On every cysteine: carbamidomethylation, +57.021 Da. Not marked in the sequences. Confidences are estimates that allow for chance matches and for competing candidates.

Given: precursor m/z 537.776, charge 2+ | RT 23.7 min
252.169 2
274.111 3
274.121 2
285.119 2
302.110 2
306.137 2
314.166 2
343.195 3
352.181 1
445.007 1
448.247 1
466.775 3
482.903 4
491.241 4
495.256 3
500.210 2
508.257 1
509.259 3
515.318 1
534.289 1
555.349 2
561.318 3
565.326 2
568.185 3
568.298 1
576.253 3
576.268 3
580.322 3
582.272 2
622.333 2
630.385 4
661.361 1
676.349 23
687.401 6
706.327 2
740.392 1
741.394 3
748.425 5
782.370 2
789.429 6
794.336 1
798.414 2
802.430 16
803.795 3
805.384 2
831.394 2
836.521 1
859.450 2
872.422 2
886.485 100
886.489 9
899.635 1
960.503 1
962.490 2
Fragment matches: 448.247 is y4; 509.259 is y9++; 561.318 is y5; 676.349 is y6; 789.429 is y7; 886.489 is y8
Assignment: GMPLDLEATK [0.99]
Modified residues: none; Molecular formula: C46H79N11O16S; Share of listed intensity explained: 17%; Cleavages seen: 6 of 9; Observed mass: 1073.537 Da

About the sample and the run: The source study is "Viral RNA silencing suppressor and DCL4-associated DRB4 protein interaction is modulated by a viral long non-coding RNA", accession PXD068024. Source species: Nicotiana benthamiana. Experimental condition: material: leaf; treatment: TurboID-EYFP-p14 (bait); extract: streptavidin enrichment of biotinylated proteins; dose: 200 µM biotin; time: 40 h post-infiltration plus 6 h biotin; method: timsTOF Pro 2, DDA. The peptides come from proteins digested with trypsin.